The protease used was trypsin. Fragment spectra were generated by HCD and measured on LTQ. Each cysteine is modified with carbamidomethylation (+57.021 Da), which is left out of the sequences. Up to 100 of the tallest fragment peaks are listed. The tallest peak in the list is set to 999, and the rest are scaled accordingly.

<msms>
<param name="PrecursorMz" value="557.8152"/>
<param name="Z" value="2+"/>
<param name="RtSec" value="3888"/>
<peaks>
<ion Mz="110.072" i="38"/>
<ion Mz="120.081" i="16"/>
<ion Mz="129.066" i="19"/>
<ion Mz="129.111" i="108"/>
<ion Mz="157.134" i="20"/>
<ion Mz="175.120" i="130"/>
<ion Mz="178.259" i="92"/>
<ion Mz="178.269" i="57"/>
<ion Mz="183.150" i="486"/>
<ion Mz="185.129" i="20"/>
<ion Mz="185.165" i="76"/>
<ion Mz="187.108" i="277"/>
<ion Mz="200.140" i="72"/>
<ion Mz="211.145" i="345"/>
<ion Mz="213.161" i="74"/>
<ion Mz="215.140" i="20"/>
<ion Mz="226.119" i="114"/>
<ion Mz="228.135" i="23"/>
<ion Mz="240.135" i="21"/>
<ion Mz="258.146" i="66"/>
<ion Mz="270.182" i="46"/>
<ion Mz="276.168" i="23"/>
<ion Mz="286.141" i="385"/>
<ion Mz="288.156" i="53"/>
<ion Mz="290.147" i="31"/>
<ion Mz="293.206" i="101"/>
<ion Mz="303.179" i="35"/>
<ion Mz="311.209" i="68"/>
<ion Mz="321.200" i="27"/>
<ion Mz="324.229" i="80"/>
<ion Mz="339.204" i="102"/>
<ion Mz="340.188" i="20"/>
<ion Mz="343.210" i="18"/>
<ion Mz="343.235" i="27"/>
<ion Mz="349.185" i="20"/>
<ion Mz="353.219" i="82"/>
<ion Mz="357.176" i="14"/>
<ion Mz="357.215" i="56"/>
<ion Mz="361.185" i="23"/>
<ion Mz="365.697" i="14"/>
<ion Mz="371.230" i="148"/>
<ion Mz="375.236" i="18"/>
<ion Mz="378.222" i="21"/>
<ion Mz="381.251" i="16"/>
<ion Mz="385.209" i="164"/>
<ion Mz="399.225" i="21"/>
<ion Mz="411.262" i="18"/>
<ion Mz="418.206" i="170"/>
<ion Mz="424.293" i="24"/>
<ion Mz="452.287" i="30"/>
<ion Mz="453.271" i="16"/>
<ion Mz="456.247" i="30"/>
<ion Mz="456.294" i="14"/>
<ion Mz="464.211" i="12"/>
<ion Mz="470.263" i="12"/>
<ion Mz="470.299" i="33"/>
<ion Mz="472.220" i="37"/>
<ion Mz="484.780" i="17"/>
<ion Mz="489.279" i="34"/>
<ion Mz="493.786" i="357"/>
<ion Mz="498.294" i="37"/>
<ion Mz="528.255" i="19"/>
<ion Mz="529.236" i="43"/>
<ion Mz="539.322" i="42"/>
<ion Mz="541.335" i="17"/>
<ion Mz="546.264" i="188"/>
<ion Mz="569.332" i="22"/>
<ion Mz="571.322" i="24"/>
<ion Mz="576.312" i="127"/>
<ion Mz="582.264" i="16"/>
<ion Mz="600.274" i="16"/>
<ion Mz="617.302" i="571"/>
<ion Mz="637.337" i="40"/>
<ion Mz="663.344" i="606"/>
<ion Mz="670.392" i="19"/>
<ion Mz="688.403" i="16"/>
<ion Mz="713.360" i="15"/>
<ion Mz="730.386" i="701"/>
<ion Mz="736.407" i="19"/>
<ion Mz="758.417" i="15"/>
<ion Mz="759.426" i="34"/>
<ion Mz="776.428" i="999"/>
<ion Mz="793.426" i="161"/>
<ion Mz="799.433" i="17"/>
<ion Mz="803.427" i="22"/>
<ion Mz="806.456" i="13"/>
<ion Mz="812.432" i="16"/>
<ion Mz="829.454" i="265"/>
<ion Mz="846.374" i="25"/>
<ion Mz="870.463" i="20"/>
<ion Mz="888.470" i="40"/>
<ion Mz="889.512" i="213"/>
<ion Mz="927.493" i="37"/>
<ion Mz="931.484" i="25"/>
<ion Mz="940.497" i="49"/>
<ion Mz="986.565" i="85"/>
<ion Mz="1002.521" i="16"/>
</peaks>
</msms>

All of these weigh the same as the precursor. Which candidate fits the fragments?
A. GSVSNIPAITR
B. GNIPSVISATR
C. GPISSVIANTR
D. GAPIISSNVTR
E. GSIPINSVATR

Option: D; peptide: GAPIISSNVTR.

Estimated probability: 99%
Interpreted peaks:
129.066: b_2
175.120: y_1
226.119: b_3
276.168: y_2
288.156: internal-ISS
311.209: a_4
324.229: internal-PII
339.204: b_4
375.236: y_3
411.262: internal-PIIS
424.293: a_5
452.287: b_5
484.780: y_9-H2O 2+
489.279: y_4
493.786: y_9 2+
539.322: b_6
576.312: y_5
663.344: y_6
758.417: y_7-H2O
776.428: y_7
889.512: y_8
986.565: y_9
Probable co-eluting peptide: GDIVLAQGADR, 2+, precursor 557.80. Ions: b_3 286.141, y_2 290.147, y_3 361.185, b_4 385.209, y_4 418.206, b_5 498.294, y_5 546.264, b_6 569.332, y_6 617.302, y_7 730.386, y_8 829.454